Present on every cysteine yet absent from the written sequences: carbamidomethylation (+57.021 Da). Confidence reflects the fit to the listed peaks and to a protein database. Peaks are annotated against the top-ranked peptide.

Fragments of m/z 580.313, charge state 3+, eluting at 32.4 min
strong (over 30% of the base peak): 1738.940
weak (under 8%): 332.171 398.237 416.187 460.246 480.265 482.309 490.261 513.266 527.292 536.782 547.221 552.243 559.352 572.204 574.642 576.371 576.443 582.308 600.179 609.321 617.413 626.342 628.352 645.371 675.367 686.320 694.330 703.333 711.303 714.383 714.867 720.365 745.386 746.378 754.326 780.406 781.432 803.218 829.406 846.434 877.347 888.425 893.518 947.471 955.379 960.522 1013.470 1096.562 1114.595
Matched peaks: no ion series assigned
Candidate peptides: no peptide assigned

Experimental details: In terms of species, the sample is from Arabidopsis thaliana. Experimental condition: material: flower buds; treatment: pull-down with RFP-Trap; extract: formaldehyde cross-linked RFP-Trap immunoprecipitate. Protease for the digest: trypsin. The peptides were measured on timsTOF Pro 2.